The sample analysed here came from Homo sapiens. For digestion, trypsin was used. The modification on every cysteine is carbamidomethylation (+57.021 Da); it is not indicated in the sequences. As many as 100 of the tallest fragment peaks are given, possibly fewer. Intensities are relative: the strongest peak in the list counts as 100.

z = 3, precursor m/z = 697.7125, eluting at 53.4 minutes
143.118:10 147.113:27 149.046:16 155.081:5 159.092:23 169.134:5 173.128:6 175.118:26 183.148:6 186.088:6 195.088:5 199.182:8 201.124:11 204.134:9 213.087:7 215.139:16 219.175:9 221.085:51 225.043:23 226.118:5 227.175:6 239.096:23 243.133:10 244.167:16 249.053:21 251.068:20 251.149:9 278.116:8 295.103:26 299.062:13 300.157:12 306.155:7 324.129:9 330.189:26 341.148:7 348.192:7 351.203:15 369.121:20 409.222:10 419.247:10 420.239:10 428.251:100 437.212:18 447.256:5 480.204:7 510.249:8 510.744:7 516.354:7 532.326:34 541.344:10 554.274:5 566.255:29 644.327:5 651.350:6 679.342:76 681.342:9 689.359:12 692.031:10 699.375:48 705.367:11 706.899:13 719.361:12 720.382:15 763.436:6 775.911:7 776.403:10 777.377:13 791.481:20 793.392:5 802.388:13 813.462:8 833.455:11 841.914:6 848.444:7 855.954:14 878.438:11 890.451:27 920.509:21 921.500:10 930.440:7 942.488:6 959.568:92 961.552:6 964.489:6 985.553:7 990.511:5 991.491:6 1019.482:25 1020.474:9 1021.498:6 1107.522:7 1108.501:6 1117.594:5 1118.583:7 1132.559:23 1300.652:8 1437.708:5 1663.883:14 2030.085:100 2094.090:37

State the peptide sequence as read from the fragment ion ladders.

The precursor appears at m/z 697.7125 with charge 3+; its neutral mass is 2090.116 Da.

Start at 19.018 (water plus a proton) and follow the y series from the C-terminus:
y1 147.113: +128.095 = K
y 428.251: +281.138 = an open gap
y 541.344: +113.093 = L/I
y 791.481: +250.137 = maybe H + L/I; order not shown
y 959.568: +168.087 = maybe A + P; order not shown
Step from the final y ion to the whole peptide (MH+): 1131.55 = an open gap

b series, read from the N-terminus, starting from a proton (1.007):
b2 243.133: +242.126 = maybe E + L/I, or K + N; order not shown
b3 300.157: +57.024 = G
b4 437.212: +137.055 = H
b5 566.255: +129.043 = E
b6 679.342: +113.087 = L/I
b7 776.403: +97.061 = P
b8 890.451: +114.048 = N
b9 1019.482: +129.031 = E
b10 1132.559: +113.077 = L/I
b12 1300.652: +168.093 = maybe A + P; order not shown
b13 1437.708: +137.056 = H
b15 1663.883: +226.175 = possibly L/I + L/I

From b 1437.708, y 541.344 and the neutral mass: 113.08 = L/I

Reading, N- to C-terminus: <242.126>GHELPNEL<168.093>HLL<281.138>K (unresolved stretches are given as masses). Leu and Ile weigh the same, so both are written L.

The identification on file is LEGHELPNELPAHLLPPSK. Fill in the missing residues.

LE accounts for the 242.126 gap (calc. 242.127).
PA accounts for the 168.093 gap (calc. 168.090).
PPS accounts for the 281.138 gap (calc. 281.138).
Whole peptide: calculated 2090.116 Da, measured 2090.116.

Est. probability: 99%
Fragment ions: 147.113 is y1, 215.139 is a2, 243.133 is b2, 300.157 is b3, 306.155 is int PAH, 324.129 is int EGH, 341.148 is int PNE, 409.222 is a4, 428.251 is y4, 437.212 is b4, 510.249 is b9 2+, 532.326 is int PAHLL, 541.344 is y5, 566.255 is b5, 651.350 is a6, 679.342 is b6, 692.031 is parent-NH3 3+, 706.899 is y13 2+, 719.361 is b13 2+, 763.436 is y14 2+, 775.911 is b14 2+, 776.403 is b7, 791.481 is y7, 890.451 is b8, 920.509 is b17-H2O 2+, 959.568 is y9, 964.489 is b18-NH3 2+, 991.491 is a9, 1019.482 is b9, 1132.559 is b10, 1300.652 is b12, 1437.708 is b13, 1663.883 is b15